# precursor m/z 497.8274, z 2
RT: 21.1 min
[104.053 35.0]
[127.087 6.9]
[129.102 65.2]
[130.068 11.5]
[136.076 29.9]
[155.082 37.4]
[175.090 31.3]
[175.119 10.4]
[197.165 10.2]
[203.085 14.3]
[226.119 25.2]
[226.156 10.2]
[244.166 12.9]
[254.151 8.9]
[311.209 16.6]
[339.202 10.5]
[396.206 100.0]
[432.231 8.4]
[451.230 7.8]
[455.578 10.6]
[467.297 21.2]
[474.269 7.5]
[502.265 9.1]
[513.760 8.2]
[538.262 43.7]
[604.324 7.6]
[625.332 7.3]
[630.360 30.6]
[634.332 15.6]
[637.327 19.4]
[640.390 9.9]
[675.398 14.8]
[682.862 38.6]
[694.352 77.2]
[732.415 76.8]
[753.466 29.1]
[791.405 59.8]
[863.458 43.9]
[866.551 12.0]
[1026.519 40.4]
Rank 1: KIIAFKFK - 0.90
PTMs: none; Error: +2.7 ppm; Explained intensity: 11%; Protein's organism: Akkermansia muciniphila; Measured neutral mass: 993.640 Da
Peak assignments:
129.102,y1-H2O+
640.390,y5+
753.466,y6+
866.551,y7+
Likely also present: KPGAIYMGGFRAPK (3+), giving b2+ 226.156, y2+ 244.166, b5+ 467.297, b6+ 630.360, y6+ 675.398, y7+ 732.415, y8+ 863.458, y9+ 1026.519

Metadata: Sample species: Akkermansia muciniphila ATCC BAA-835. Experimental condition: strain: MucT (ATCC BAA-835); material: cells; medium: basal medium; treatment: vehicle control; time: 21 h. The protease here was trypsin. Tandem mass spectra were obtained on Orbitrap Exploris 480 by means of HCD fragmentation.